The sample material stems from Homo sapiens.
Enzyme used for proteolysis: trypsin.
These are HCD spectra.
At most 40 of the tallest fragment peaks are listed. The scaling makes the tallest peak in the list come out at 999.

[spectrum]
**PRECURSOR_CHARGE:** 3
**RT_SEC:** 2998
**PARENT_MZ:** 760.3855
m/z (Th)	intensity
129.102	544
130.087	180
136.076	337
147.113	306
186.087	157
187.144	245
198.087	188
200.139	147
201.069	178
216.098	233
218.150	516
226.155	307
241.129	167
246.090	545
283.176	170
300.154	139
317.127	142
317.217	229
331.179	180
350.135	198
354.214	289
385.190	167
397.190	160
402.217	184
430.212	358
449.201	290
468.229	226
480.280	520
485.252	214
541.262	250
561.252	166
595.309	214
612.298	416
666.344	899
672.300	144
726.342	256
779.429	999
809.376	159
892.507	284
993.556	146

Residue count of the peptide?
22 residues long.

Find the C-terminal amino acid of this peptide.
Lysine, symbol K.

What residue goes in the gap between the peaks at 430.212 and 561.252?
The gap comes to 131.040. The residue that fits is methionine (M), residue mass 131.040.

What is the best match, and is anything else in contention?
GGMLAMPKDEAANTLIADYVAK, probability 0.99

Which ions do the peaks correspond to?
147.113	y1 +K
218.150	y2 +A
317.217	y3 +V
480.280	y4 +Y
595.309	y5 +D
666.344	y6 +A
779.429	y7 +I
892.507	y8 +L
993.556	y9 +T
246.090	b3 +GGM
430.212	b5 +LA
561.252	b6 +M
129.102	y1-H2O
130.087	y1-NH3
200.139	y2-H2O
385.190	b8-NH3++
402.217	a5
186.087	int(AN)
198.087	int(NT-H2O)
216.098	int(NT)
226.155	int(PK)
300.154	int(IAD)
350.135	int(ADY)
449.201	int(ADYV)
541.262	int(PKDEA)
612.298	int(PKDEAA)
136.076	imm. Y